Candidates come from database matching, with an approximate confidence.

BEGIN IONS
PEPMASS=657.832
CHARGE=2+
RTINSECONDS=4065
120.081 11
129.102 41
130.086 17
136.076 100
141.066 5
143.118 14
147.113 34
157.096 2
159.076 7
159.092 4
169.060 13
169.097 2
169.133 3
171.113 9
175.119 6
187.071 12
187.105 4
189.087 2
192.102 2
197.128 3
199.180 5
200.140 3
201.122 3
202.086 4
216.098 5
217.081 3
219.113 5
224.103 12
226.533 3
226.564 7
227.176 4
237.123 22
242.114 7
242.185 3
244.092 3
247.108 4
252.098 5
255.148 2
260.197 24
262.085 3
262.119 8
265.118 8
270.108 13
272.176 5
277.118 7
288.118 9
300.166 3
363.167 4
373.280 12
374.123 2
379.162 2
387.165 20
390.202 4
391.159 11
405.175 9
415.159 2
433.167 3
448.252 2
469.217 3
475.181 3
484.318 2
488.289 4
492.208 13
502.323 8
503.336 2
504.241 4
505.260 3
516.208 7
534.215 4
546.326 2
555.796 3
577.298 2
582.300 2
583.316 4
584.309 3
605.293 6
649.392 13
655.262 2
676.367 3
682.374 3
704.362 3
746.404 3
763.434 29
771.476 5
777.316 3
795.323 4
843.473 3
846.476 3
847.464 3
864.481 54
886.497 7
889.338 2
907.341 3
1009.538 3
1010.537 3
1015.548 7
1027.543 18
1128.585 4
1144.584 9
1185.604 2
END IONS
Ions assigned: Imm-F at 120.081 | y1-H2O at 129.102 | y1-NH3 at 130.086 | Imm-Y at 136.076 | y1 at 147.113 | a2 at 159.076 | b2-H2O at 169.060 | b2 at 187.071 | int. IL-CO at 199.180 | int. TN at 216.098 | int. IL at 227.176 | int. TY-CO at 237.123 | y2-H2O at 242.185 | int. TY-H2O at 247.108 | y2 at 260.197 | int. NF at 262.119 | int. TY at 265.118 | b3-H2O at 270.108 | int. FE at 277.118 | b3 at 288.118 | int. TNF at 363.167 | y3 at 373.280 | int. YTN at 379.162 | int. FEI at 390.202 | int. NFE at 391.159 | b4-H2O at 433.167 | int. TNFE at 492.208 | y4 at 502.323 | int. NFEI at 504.241 | b5-H2O at 534.215 | y9-H2O 2+ at 555.796 | y10-H2O 2+ at 584.309 | y5 at 649.392 | y6-NH3 at 746.404 | y6 at 763.434 | b7-H2O at 795.323 | y7-H2O at 846.476 | y7 at 864.481 | y8-H2O at 1009.538 | y8-H2O 13C at 1010.537 | y8 at 1027.543 | y9 at 1128.585 | y10 at 1185.604
Interpretation: EGTYTNFEILK, almost certain, 99%
Formula: C60H91N13O20
Explained intensity: 69%
Bonds covered: 10 of 10
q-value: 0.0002
From protein: Outer membrane protein/protective antigen OMA87 (Ferpe_1009, H9UC75)
Residues: 313-323
Organism: Fervidobacterium pennivorans

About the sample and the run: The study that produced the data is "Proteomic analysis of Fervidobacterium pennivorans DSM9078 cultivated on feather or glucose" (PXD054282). Organism of origin: Fervidobacterium pennivorans DSM 9078. Recorded for this sample: strain: DSM 9078; genome: CP003260. The proteins underwent trypsin digestion. MS instrument: Orbitrap Exploris 480.